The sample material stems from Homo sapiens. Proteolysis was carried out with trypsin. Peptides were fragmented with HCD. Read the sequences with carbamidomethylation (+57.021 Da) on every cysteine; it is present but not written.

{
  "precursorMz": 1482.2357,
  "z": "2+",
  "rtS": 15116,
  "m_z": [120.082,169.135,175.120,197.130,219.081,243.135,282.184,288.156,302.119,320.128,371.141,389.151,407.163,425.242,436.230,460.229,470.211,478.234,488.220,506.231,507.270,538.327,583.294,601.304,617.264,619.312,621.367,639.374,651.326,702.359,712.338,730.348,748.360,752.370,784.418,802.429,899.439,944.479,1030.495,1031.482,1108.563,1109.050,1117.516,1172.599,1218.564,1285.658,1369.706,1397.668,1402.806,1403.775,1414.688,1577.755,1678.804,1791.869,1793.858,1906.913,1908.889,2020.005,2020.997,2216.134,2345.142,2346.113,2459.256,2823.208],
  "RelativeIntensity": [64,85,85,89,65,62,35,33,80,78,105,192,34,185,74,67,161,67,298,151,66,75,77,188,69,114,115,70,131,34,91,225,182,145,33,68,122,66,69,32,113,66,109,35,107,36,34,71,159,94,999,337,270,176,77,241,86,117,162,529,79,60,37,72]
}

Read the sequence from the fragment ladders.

Since the precursor at m/z 1482.2357 has charge 2+, its neutral mass is 2962.457 Da.

Reading the y ions from the C-terminus, with water plus a proton (19.018) as the start:
y1 175.120: +156.102 = R
y3 436.230: +261.110 = maybe F + N; order not shown
y4 507.270: +71.040 = A
y6 651.326: +144.056 = maybe G + S; order not shown
y7 752.370: +101.044 = T
y8 899.439: +147.069 = F
y9 1030.495: +131.056 = M
y10 1117.516: +87.021 = S
y11 1218.564: +101.048 = T
y13 1414.688: +196.124 = maybe P + V; order not shown
y14 1577.755: +163.067 = Y
y15 1678.804: +101.049 = T
y16 1791.869: +113.065 = L/I
y17 1906.913: +115.044 = D
y18 2020.005: +113.092 = L/I
y20 2216.134: +196.129 = maybe P + V; order not shown
MH+ minus the last y ion: 747.33 = unidentified residues

Stepping through the b ions from the N-terminus, beginning from a proton (1.007):
b2 219.081: +218.074 = maybe A + M(+15.99), or M + S; order not shown
b3 320.128: +101.047 = T
b4 407.163: +87.035 = S
b5 506.231: +99.068 = V
b6 619.312: +113.081 = L/I
b7 748.360: +129.048 = E
b9 944.479: +196.119 = maybe P + V; order not shown
b11 1172.599: +228.120 = maybe D + L/I, or E + V; order not shown

So far the sequence reads (218.074 Da)TSVLE(196.119 Da)LDLTY(196.124 Da)TSMFT(144.056 Da)A(261.110 Da)R, with masses in place of the unread parts. I and L are not distinguished.

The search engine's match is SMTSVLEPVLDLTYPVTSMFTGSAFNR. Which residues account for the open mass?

SM weighs 218.073, for the gap of 218.074.
PV weighs 196.121, for the gap of 196.119.
PV weighs 196.121, for the gap of 196.124.
GS weighs 144.053, for the gap of 144.056.
FN weighs 261.111, for the gap of 261.110.
Its calculated mass is 2962.446 Da, and the precursor gives 2962.457.

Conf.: 99%
What each peak is:
120.08 immonium F
169.14 internal PV-CO
175.12 y1+
197.13 internal PV
219.08 b2+
243.14 internal LE
288.16 internal TSV
302.12 b3-H2O+
320.13 b3+
389.15 b4-H2O+
407.16 b4+
425.24 internal PVLD
436.23 y3+
478.23 a5+
488.22 b5-H2O+
506.23 b5+
507.27 y4+
538.33 internal PVLDL
601.30 b6-H2O+
619.31 b6+
639.37 internal PVLDLT
651.33 y6+
730.35 b7-H2O+
748.36 b7+
752.37 y7+
899.44 y8+
944.48 b9+
1030.50 y9+
1108.56 y20++
1117.52 y10+
1172.60 b11+
1218.56 y11+
1397.67 y13-NH3+
1414.69 y13+
1577.76 y14+
1678.80 y15+
1791.87 y16+
1906.91 y17+
2020.01 y18+
2021.00 y18+ iso1
2216.13 y20+
2345.14 y21+